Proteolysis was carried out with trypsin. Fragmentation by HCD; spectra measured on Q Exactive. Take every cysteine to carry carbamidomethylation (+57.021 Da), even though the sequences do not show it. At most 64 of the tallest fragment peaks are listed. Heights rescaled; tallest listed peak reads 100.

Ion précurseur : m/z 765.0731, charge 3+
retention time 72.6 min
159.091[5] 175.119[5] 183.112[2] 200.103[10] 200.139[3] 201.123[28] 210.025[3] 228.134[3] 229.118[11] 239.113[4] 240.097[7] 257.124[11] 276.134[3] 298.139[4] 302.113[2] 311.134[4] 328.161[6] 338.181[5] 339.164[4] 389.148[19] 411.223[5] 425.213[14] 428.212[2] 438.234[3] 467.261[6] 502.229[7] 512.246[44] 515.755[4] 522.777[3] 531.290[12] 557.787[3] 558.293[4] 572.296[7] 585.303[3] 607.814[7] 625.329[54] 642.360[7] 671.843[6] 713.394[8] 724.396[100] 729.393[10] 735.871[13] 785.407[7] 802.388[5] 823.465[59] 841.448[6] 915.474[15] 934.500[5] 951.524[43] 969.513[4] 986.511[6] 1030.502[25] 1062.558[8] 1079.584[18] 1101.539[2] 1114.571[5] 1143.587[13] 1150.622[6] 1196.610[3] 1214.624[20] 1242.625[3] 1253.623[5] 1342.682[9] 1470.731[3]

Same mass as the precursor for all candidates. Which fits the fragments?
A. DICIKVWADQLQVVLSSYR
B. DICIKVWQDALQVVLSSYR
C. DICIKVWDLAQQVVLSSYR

C; DICIKVWDLAQQVVLSSYR. b and y ions that find a matching peak: 20 for A, 18 for B and 26 for C.

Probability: 0.99
Annotation:
- 159.091: immonium W
- 175.119: y1
- 200.103: int(AQ)
- 200.139: int(QV-CO)
- 201.123: a2
- 228.134: int(QV)
- 229.118: b2
- 257.124: int(QQ)
- 302.113: int(WD)
- 328.161: int(AQQ)
- 338.181: y2
- 389.148: b3
- 425.213: y3
- 428.212: int(DLAQ)
- 467.261: y8-H2O++
- 502.229: b4
- 512.246: y4
- 515.755: b8++
- 531.290: y9-H2O++
- 572.296: b9++
- 607.814: b10++
- 625.329: y5
- 671.843: b11++
- 724.396: y6
- 729.393: b6
- 735.871: b12++
- 785.407: b13++
- 823.465: y7
- 915.474: b7
- 934.500: y8-NH3
- 951.524: y8
- 969.513: b17-H2O++
- 1030.502: b8
- 1062.558: y9-NH3
- 1079.584: y9
- 1143.587: b9
- 1150.622: y10
- 1196.610: b10-H2O
- 1214.624: b10
- 1342.682: b11
- 1470.731: b12